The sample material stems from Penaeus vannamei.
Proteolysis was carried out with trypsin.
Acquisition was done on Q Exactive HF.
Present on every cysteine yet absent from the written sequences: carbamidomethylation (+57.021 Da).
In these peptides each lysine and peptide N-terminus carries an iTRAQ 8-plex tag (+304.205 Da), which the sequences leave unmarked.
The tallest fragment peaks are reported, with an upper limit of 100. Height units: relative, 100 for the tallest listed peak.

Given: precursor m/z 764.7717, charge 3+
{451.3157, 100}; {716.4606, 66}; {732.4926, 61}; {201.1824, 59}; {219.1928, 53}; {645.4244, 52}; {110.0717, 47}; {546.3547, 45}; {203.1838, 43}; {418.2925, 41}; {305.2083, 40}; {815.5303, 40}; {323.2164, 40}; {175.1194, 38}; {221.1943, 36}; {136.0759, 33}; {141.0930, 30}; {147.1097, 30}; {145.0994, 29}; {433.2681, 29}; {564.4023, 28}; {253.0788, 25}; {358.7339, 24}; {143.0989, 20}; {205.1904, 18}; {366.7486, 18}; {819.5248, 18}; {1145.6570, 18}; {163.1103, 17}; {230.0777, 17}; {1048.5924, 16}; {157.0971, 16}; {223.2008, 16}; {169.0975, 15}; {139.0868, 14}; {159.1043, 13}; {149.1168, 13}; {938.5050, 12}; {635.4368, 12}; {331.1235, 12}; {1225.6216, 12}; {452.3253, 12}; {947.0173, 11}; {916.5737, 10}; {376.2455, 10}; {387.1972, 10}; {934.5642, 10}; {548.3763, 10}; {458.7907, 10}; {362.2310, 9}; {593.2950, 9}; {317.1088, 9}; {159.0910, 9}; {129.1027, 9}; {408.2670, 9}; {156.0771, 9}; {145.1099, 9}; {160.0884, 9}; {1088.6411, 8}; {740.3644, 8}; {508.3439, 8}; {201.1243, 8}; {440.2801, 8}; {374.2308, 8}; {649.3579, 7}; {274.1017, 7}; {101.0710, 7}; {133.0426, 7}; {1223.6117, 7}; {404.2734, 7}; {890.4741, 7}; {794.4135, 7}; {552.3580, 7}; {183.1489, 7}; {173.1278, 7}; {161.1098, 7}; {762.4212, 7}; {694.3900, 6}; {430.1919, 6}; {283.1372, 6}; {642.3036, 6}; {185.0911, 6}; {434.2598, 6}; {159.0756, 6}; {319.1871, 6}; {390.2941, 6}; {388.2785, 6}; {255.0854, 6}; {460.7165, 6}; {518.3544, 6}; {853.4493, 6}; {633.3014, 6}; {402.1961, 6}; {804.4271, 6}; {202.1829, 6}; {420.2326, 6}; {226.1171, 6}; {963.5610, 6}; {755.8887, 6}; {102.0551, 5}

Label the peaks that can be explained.
451.3157 y1, 564.4023 y2, 635.4368 y3, 732.4926 y4, 366.7486 y4^2, 819.5248 y5, 934.5642 y6, 1048.5924 y7, 362.2310 b1, 433.2681 b2, 546.3547 b3, 645.4244 b4, 716.4606 b5, 815.5303 b6, 916.5737 b7, 1088.6411 b9, 1145.6570 b10, 518.3544 a3, 230.0777 internal GDG, 274.1017 internal TGD, 317.1088 internal NDS, 331.1235 internal TGDG

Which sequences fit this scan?
GAIVAVTGDGVNDSPALK (firm, 99%)

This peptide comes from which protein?
Na(+)/K(+)-exchanging ATPase (C7M84_013239, A0A423SWH3), residues 899 to 916 (shared; other genes: 3).

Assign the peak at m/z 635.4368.
That's y3 at m/z 635.4368, in other words the last 3 residues (ALK), charge 1+.

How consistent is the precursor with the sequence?
Theoretical m/z = 764.7722, thus error = -0.6 ppm.